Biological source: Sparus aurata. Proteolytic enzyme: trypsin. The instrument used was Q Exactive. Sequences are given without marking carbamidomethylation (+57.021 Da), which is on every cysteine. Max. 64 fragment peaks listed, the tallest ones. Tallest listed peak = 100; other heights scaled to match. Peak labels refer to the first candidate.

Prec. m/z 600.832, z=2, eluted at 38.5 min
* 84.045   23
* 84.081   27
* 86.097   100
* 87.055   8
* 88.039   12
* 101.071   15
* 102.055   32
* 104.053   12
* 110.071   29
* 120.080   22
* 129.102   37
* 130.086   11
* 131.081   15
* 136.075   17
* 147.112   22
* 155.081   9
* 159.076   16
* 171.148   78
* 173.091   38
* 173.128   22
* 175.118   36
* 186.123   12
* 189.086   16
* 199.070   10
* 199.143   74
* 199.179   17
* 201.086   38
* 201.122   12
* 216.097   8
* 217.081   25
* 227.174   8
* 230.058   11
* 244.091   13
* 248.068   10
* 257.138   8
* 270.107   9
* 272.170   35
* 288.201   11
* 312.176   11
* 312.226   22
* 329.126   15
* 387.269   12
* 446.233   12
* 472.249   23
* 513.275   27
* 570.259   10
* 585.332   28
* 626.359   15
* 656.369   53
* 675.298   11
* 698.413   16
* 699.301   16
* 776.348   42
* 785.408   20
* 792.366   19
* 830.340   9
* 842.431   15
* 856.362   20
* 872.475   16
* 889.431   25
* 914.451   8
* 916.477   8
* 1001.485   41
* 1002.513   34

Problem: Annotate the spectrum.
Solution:
147.112  y1
446.233  y4
675.298  y6
776.348  y7
889.431  y8
1002.513  y9
199.143  b2
312.226  b3
129.102  y1-18
130.086  y1-17
171.148  a2
84.045  immonium Q-17
84.081  immonium K-17
86.097  immonium L/I
87.055  immonium N
88.039  immonium D
101.071  immonium Q

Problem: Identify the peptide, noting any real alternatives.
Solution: VVLLTNDQGNK
Confidence in the match: 0.99
Alternative assignments: n/a
Further peaks fit a co-eluting peptide: AESEEGPDVLR [z=2] - y1 175.118, b2 201.086, y2 288.201, y3 387.269, y6 656.369, y7 785.408, y8 914.451, y9 1001.485